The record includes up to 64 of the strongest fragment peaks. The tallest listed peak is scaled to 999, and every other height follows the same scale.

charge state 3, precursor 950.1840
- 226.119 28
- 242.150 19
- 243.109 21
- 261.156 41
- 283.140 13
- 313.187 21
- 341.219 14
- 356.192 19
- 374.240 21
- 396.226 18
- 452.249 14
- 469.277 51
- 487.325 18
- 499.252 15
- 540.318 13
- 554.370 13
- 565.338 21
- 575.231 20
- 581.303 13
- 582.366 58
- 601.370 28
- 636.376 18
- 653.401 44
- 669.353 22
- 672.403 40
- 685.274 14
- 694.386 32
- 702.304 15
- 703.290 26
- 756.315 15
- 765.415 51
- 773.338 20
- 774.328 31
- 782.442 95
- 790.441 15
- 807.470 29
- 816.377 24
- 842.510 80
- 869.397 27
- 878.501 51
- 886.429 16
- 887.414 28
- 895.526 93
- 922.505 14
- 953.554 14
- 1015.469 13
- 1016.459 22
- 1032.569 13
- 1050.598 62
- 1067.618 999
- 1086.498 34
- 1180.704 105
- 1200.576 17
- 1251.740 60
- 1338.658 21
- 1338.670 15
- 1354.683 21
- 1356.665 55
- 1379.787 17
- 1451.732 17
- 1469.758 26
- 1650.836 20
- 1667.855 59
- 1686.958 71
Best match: LLNQLAEIGN(deam)SSDLQALPQGLANLLNK
Confidence in the match: 90%
PTMs: deamidation on N10
Calculated mass: 2847.5342 Da
Precursor mass error: -1.4 ppm
Bonds covered: 17 of 26
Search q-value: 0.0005
Neutral mass: 2847.530 Da
Stretches of unproven order: L1-N3, G9-D13, P18-Q19, G20-L21, N26-K27
Explained peaks:
mz,ion
226.119,PQ internal
242.150,QL internal
243.109,NQ internal
261.156,y2+
283.140,PQG internal
313.187,QLA internal
341.219,b3+
356.192,LNQ internal
374.240,y3+
396.226,LPQG internal
452.249,b4-NH3+
469.277,b4+
487.325,y4+
554.370,a5+
565.338,b5-NH3+
581.303,PQGLAN internal
582.366,b5+
601.370,y5+
636.376,b6-NH3+
653.401,b6+
672.403,y6+
765.415,b7-NH3+
782.442,b7+
842.510,y8+
878.501,b8-NH3+
895.526,b8+
953.554,y9-NH3+
1050.598,y10-NH3+
1067.618,y10+
1180.704,y11+
1251.740,y12+
1338.658,b13-H2O+
1356.665,b13+
1379.787,y13+
1451.732,b14-H2O+
1469.758,b14+
1650.836,b16-H2O+

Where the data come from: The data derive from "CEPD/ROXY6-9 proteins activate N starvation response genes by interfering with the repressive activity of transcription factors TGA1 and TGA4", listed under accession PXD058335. Sample from Arabidopsis thaliana. The sample: strain: Col-0; material: root; treatment: biotin 150 µM, 1 h; extract: streptavidin pull-down of biotinylated proteins. The digesting enzyme was trypsin. MS instrument: Q Exactive HF. Fragment peaks have been charge-reduced to 1+ wherever their charge could be determined.